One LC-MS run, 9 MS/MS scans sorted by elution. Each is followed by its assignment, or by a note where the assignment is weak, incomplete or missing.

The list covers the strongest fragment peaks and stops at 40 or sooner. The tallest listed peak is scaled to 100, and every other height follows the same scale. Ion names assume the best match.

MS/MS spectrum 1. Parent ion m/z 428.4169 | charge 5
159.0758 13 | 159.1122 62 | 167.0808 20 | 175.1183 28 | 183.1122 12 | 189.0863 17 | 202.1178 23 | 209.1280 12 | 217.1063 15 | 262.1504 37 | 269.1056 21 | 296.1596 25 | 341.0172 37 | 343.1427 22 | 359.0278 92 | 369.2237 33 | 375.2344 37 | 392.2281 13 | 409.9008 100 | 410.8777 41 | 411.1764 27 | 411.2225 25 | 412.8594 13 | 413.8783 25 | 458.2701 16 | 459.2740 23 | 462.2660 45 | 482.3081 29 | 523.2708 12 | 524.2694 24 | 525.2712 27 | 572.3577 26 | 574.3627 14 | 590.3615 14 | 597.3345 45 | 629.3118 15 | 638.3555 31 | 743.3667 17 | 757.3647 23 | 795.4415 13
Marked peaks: 175.12 (y1 +R), 262.15 (y2 +S), 375.23 (y3 +I), 462.27 (y4 +S), 590.36 (y5 +K), 159.11 (a2)
Peptide: SVMHEALHNHYTQKSISR (0.90)
Mass error: -0.3 ppm | Backbone bonds with an ion: 5 of 17 | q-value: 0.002

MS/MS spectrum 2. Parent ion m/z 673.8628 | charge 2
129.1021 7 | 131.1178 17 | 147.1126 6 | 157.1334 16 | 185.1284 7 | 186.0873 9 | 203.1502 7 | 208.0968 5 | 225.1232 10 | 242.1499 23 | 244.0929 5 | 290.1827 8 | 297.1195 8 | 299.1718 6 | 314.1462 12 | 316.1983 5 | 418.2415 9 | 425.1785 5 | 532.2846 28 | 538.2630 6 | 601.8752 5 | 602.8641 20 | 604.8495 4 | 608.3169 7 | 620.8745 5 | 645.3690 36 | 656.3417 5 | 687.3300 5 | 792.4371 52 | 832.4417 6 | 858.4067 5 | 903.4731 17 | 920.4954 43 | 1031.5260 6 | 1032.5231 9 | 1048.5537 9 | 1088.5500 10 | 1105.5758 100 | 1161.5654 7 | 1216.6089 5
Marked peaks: 203.15 (y1 +R[+28.0313]), 290.18 (y2 +S), 418.24 (y3 +Q), 532.28 (y4 +N), 645.37 (y5 +L), 792.44 (y6 +F), 920.50 (y7 +Q), 1048.55 (y8 +Q), 1105.58 (y9 +G), 242.15 (b2 +LQ), 299.17 (b3 +G), 903.47 (y7-NH3), 1031.53 (y8-NH3), 1088.55 (y9-NH3), 1216.61 (y10-NH3), 608.32 (y10-H2O^2+), 225.12 (b2-NH3), 538.26 (b5-NH3), 186.09 (internal-QG), 314.15 (internal-QGQ)
Peptide: LQGQQFLNQSR[+28.0313] (0.90)
Mass error: +0.6 ppm | Backbone bonds with an ion: 9 of 10 | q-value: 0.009 | Taxon: Homo sapiens

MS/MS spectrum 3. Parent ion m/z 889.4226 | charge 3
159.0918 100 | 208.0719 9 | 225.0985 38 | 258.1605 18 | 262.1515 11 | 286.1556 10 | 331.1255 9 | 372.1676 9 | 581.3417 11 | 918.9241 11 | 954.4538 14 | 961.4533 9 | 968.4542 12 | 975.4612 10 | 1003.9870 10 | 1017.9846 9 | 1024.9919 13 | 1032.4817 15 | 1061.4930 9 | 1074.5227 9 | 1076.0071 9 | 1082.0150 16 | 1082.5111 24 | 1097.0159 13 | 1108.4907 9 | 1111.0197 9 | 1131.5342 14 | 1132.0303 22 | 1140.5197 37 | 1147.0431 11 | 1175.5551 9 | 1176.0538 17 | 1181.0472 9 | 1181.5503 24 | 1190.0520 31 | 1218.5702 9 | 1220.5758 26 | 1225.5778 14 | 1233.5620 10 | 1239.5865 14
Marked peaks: 262.15 (y2 +SR), 961.45 (y16^2+), 1111.02 (y19^2+ +EAV), 1233.56 (b12), 159.09 (imm(W))
Peptide: MQGQEAVLAMSSRSWLSYSYQSR isolated at M+1 (0.25); else DTSSLSPGDC[+57.0215]QALGNGGRC[+57.0215]GQRLFL (0.20)

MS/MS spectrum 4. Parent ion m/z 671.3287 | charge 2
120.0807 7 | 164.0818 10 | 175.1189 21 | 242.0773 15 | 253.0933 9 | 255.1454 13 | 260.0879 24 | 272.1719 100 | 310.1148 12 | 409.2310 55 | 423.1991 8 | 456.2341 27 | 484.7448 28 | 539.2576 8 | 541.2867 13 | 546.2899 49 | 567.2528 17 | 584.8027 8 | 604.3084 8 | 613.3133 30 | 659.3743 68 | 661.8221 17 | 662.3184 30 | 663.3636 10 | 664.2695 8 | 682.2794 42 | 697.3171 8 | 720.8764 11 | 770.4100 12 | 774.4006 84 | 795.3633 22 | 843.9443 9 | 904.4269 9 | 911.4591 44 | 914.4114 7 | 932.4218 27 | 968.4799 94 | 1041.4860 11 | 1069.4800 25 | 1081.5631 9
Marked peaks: 175.12 (y1 +R), 272.17 (y2 +P), 255.15 (y2-NH3), 662.32 (precursor-H2O^2+), 120.08 (imm(F))
Peptide: YFC[+57.0215]SRAERPR (0.15); else RMNTGEKTTM[+15.9949]R isolated at M+1 (0.10)

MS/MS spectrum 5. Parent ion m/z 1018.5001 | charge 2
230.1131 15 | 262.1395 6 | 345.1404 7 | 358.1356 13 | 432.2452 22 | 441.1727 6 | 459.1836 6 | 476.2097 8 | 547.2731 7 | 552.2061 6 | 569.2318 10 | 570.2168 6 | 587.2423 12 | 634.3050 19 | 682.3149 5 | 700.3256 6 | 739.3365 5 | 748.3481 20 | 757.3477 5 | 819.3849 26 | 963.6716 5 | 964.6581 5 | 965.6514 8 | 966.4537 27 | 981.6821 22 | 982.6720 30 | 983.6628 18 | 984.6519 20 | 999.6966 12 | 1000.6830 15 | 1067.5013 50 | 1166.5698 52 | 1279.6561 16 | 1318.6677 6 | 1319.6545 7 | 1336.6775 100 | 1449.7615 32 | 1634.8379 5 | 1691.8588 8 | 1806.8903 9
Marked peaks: 1634.84 (y14), 587.24 (b7), 682.31 (b13^2+), 441.17 (b6-NH3), 569.23 (b7-H2O), 570.22 (b7-NH3)
Peptide: GGAQSGEFEKRDTIPTEGR isolated at M+1 (0.60)

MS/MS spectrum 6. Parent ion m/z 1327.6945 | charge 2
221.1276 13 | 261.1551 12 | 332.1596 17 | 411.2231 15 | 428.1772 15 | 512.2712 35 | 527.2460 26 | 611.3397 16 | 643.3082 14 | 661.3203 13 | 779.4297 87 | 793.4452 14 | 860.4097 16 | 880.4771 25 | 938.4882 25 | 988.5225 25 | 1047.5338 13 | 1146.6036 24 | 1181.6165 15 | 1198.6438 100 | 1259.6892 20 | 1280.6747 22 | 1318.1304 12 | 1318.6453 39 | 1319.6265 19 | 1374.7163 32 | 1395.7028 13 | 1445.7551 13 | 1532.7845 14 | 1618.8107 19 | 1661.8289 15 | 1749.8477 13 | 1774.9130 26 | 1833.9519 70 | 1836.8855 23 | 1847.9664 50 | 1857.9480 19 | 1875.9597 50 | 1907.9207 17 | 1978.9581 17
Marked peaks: 411.22 (y3 +TYK), 512.27 (y4 +T), 611.34 (y5 +V), 779.43 (y7 +PA), 880.48 (y8 +T), 1280.67 (y12), 1395.70 (y13 +D), 1833.95 (y17), 1047.53 (b9), 1146.60 (b10 +V), 1259.69 (b11 +I), 1374.72 (b12 +D), 1445.76 (b13 +A), 1532.78 (b14 +S), 1661.83 (b15 +E), 1774.91 (b16 +L), 1875.96 (b17 +T), 938.49 (b17^2+), 332.16 (b3-H2O), 661.32 (b6-H2O), 1857.95 (b17-H2O), 221.13 (a2), 1847.97 (a17)
Peptide: TFTVTEK[+14.0157]PEVIDASELTPAVTTYK (0.55); else TFTVTEKPE[+14.0157]VIDASELTPAVTTYK (0.30)
Taxon: Streptococcus sp.

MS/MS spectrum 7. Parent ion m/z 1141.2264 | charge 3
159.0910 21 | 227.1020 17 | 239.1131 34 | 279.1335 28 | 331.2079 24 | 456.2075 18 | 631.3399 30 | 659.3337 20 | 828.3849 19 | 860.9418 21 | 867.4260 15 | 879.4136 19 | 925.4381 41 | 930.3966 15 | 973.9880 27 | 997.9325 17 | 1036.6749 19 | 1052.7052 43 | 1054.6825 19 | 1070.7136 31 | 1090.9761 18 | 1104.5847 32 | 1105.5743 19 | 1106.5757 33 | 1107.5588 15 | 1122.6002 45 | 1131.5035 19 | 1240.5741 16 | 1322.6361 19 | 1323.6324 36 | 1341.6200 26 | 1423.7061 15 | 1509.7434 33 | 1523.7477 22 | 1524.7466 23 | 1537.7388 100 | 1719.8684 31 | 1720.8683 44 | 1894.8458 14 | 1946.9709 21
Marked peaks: 659.33 (y6), 867.43 (y8 +AH), 1240.57 (y11 +C[+57.0215]NV), 1341.62 (y12 +T), 1537.74 (y14 +PV), 456.21 (b5-NH3)
Peptide: QSSGLYSLSSVVSVTSSSQPVTC[+57.0215]NVAHPATNTK[+27.9949] (0.25); else QSSGLYSLSSVVSVTSSSQPVTC[+57.0215]NVAHPAT[+27.9949]NTK (0.05); else QSSGLYSLSSVVSVTSSSQPVTC[+57.0215]NVAHPATNT[+27.9949]K (0.05)

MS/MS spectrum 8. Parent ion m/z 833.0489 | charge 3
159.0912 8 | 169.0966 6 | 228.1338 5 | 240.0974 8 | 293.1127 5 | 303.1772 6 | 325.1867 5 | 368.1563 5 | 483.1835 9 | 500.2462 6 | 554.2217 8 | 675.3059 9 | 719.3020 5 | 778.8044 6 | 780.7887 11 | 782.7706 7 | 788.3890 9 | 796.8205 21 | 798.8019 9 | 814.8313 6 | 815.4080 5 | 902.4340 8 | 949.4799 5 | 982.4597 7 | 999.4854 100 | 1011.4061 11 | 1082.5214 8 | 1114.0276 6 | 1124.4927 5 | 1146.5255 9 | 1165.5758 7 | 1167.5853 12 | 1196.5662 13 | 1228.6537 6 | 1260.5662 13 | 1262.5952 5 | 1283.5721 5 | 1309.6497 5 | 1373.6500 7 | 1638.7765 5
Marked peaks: 303.18 (y2 +QR), 675.31 (y5 +NEE), 788.39 (y6 +L), 902.43 (y7 +N), 999.49 (y8 +P), 500.25 (y8^2+), 1146.53 (y9 +M[+15.9949]), 1260.57 (y10 +N), 1373.65 (y11 +L), 719.30 (b6), 1011.41 (b8 +YE), 1124.49 (b9 +I), 982.46 (y8-NH3), 1082.52 (y9-CH4SO), 1196.57 (y10-CH4SO), 1309.65 (y11-CH4SO), 240.10 (b2-H2O), 368.16 (b3-H2O), 483.18 (b4-H2O), 554.22 (b5-H2O), 228.13 (internal-LN), 293.11 (internal-YE), 325.19 (internal-PNL)
Peptide: EQQN[+0.9840]AFYEILNM[+15.9949]PNLNEEQR (0.95)
Mass error: +0.9 ppm | Backbone bonds with an ion: 10 of 19 | Taxon: Staphylococcus aureus

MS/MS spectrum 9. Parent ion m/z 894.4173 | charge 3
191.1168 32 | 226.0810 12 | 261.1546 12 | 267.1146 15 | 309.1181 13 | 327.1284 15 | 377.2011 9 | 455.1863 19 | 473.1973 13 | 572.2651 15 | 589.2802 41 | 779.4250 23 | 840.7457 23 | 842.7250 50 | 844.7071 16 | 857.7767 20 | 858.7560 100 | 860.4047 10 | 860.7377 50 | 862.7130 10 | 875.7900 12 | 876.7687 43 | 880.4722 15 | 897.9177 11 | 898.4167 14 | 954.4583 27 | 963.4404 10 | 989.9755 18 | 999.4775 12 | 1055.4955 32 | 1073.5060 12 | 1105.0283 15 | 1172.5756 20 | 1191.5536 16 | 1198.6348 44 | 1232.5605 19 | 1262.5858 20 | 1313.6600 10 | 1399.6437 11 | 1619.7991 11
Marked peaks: 261.15 (y2 +NK), 860.40 (y7), 1198.63 (y10 +PLK), 1313.66 (y11 +D), 954.46 (y17^2+), 989.98 (y18^2+ +A), 1055.50 (y19^2+ +M), 1105.03 (y20^2+ +V), 473.20 (b4), 572.27 (b5 +V), 226.08 (b2-H2O), 327.13 (b3-H2O), 455.19 (b4-H2O)
Peptide: [+27.9949]-QSTQVMAASMSAFDPLKNQDEINK (0.40)

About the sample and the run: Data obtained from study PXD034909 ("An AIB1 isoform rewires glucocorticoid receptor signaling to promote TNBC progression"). Sample: Homo sapiens. The study examines alternative splicing of the NCOA3/AIB1 coactivator and identifies a murine isoform lacking exon 5 (AIB1∆5). The isoform was expressed in HEK-293T cells, immunoprecipitated with an AIB1 antibody and analysed by mass spectrometry to map its N-terminal start site. Enzyme used for proteolysis: trypsin. Fragmentation was carried out by HCD, with Orbitrap Fusion Lumos as the instrument.